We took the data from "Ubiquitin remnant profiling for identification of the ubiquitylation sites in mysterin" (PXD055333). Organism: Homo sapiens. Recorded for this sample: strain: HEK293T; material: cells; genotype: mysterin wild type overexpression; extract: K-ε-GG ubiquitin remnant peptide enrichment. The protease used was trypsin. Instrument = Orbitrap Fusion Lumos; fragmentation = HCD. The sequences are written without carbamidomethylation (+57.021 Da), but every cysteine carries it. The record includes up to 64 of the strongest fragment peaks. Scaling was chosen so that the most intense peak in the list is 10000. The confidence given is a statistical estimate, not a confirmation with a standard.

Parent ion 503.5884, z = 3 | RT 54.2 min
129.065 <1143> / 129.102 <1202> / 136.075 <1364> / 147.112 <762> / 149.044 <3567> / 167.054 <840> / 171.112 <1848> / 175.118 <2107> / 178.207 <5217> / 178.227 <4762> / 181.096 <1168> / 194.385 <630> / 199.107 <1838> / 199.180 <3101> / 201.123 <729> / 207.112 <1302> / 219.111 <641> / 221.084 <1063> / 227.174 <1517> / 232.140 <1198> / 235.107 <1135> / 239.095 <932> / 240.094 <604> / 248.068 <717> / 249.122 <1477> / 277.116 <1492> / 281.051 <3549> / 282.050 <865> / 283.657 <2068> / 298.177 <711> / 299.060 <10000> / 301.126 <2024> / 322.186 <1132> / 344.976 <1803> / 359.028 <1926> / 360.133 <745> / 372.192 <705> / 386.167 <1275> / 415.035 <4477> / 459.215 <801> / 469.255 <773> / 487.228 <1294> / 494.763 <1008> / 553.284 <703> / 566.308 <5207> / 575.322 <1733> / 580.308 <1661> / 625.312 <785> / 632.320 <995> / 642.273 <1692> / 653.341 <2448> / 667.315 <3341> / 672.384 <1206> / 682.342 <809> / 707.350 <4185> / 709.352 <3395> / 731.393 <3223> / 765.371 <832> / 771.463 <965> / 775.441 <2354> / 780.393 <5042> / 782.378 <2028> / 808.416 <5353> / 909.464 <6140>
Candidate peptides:
- GAQEVK[GG]ESPFFR (confident, 99%)
Mods: a diglycine remnant of ubiquitin on K6
Molecular formula: C67H101N19O21
Theoretical neutral mass: 1507.7419 Da
Matched intensity: 14%
Bond coverage: 8 of 11
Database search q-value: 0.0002
Protein: Beta-adrenergic receptor kinase 1 (GRK2, P25098)
Species: Homo sapiens
Measured neutral mass: 1507.743 Da
Assigned peaks:
| m/z | ion |
|---|---|
| 129.07 | b2 |
| 175.12 | y1 |
| 283.66 | y4²⁺ |
| 322.19 | y2 |
| 386.17 | b4 |
| 469.26 | y3 |
| 566.31 | y4 |
| 653.34 | y5 |
| 782.38 | y6 |